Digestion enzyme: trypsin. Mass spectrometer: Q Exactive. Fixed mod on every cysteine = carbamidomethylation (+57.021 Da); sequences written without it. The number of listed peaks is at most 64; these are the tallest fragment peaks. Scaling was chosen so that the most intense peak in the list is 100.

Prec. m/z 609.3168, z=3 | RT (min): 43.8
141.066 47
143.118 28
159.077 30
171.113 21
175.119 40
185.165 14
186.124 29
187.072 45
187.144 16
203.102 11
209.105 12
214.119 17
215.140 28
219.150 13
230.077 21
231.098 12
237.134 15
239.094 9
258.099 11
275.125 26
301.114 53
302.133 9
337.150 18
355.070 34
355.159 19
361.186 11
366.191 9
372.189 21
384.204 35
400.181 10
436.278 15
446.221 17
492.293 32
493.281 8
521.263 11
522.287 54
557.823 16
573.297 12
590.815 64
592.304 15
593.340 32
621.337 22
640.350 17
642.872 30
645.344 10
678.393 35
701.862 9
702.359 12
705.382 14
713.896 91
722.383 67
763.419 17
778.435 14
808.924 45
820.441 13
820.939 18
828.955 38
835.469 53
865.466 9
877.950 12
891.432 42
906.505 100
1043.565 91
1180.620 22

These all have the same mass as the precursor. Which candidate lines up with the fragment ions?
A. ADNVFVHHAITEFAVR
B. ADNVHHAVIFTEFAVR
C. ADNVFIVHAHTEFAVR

A
b and y ions matched: 17 for A, 12 for B and 12 for C.

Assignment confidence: 0.99
Annotation:
m/z 906.505: y(8)
m/z 1043.565: y(9)
m/z 722.383: y(6)
m/z 590.815: y(10)^2+
m/z 522.287: y(9)^2+
m/z 835.469: y(7)
m/z 301.114: b(3)
m/z 187.072: b(2)
m/z 175.119: y(1)
m/z 384.204: int FVH
m/z 492.293: y(4)
m/z 159.077: a(2)
m/z 186.124: int NV-CO
m/z 215.140: int IT
m/z 143.118: int AV-CO
m/z 275.125: int HH
m/z 1180.620: y(10)
m/z 621.337: y(5)
m/z 230.077: int DN
m/z 171.113: int AV
m/z 372.189: a(4)
m/z 820.939: y(14)^2+ isotope
m/z 214.119: int NV
m/z 763.419: y(13)^2+
m/z 640.350: y(11)^2+
m/z 187.144: int IT-CO
m/z 237.134: int VH
m/z 820.441: y(14)^2+
m/z 209.105: int HA
m/z 231.098: int TE
m/z 877.950: y(15)^2+
m/z 361.186: int NVF
m/z 521.263: int FVHH
m/z 203.102: int TE-CO
m/z 400.181: b(4)